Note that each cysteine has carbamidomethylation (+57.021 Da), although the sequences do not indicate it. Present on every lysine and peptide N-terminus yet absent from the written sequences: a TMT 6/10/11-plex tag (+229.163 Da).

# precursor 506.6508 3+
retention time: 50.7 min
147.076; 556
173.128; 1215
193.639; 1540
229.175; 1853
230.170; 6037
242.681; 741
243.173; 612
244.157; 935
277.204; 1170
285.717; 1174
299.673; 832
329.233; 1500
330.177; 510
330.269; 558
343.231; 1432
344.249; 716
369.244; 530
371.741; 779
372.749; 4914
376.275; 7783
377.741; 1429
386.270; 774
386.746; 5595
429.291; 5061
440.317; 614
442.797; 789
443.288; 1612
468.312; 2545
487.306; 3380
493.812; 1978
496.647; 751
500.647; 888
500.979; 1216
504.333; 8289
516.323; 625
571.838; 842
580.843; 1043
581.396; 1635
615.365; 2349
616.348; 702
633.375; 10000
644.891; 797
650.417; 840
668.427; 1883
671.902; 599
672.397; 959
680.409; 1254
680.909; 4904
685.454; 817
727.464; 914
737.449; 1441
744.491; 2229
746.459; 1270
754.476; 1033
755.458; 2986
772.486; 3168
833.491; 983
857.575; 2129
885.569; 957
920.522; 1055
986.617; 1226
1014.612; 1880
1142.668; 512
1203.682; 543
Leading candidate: RVISSIEQK
Certainty: favoured
Other candidates: RVLSSIEQK - outside chance
Neutral mass: 1516.931 Da
Assignments under the best match:
- 633.375: y3
- 504.333: y2
- 376.275: y1
- 230.170: intact tag
- 386.746: b5++
- 487.306: y2-NH3
- 772.486: b5
- 755.458: b5-NH3
- 468.312: b2-NH3
- 615.365: y3-H2O
- 744.491: a5
- 857.575: a6
- 668.427: b4-NH3
- 1014.612: b7
- 581.396: b3-NH3
- 443.288: b6++
- 193.639: b1++
- 343.231: b4++
- 377.741: b5-H2O++
- 746.459: y4
- 986.617: a7
- 500.979: p-NH3+++
- 920.522: y6
- 754.476: b5-H2O
- 833.491: y5
- 885.569: b6
- 244.157: y2-NH3++
- 500.647: p-H2O+++
- 571.838: b8++
- 685.454: b4
- 386.270: b1
- 616.348: y3-NH3
- 243.173: b2++
- 1142.668: b8

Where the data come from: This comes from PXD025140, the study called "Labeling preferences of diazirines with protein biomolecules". Sampled organism(s): Homo sapiens. Experimental condition: strain: SK-N-SH; material: cells; extract: streptavidin enrichment of probe-labelled proteins, tryptic peptides; fraction: fraction 4. Protease for the digest: trypsin. Spectra were recorded on Orbitrap Fusion using HCD fragmentation.